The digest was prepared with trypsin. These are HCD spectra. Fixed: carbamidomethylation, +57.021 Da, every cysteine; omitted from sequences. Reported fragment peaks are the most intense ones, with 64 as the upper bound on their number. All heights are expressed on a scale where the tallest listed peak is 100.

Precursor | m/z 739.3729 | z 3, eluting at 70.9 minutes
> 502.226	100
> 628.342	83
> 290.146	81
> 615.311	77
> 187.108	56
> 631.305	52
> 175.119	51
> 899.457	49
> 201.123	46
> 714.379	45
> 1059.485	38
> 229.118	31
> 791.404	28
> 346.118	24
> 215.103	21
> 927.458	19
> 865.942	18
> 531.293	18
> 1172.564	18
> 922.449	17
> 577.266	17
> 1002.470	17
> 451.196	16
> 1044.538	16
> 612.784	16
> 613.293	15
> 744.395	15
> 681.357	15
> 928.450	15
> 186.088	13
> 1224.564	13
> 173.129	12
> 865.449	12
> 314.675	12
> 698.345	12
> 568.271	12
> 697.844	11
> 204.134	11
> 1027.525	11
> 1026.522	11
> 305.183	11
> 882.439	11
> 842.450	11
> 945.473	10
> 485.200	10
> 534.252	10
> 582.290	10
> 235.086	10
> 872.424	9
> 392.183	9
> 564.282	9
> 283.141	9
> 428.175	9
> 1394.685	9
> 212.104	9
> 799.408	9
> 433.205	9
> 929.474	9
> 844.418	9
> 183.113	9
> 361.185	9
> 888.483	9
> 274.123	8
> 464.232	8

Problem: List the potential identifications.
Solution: VEGPNALYTVLCGQVLPDDR
Posterior probability: 0.99
Lower-ranked matches: none

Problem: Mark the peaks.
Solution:
175.119: y1
186.088: int NA
201.123: a2
212.104: int PN
229.118: b2
274.123: int LC
283.141: int PNA
290.146: y2
346.118: int CGQ
485.200: y4-NH3
502.226: y4
568.271: b6
615.311: y5
681.357: b7
714.379: y6
844.418: b8
882.439: y8-NH3
899.457: y8
927.458: b9-H2O
928.450: b9-NH3
945.473: b9
1026.522: b10-H2O
1027.525: b10-H2O iso1
1044.538: b10
1059.485: y9
1172.564: y10

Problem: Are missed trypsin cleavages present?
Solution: No site was missed.

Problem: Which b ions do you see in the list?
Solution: b2, b6, b7, b8, b9 and b10.

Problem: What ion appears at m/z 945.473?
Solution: Ion: b9. m/z: 945.473. Corresponds to the first 9 residues (VEGPNALYT), charge 1+.

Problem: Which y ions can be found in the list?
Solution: y1, y2, y4, y5, y6, y8, y9 and y10.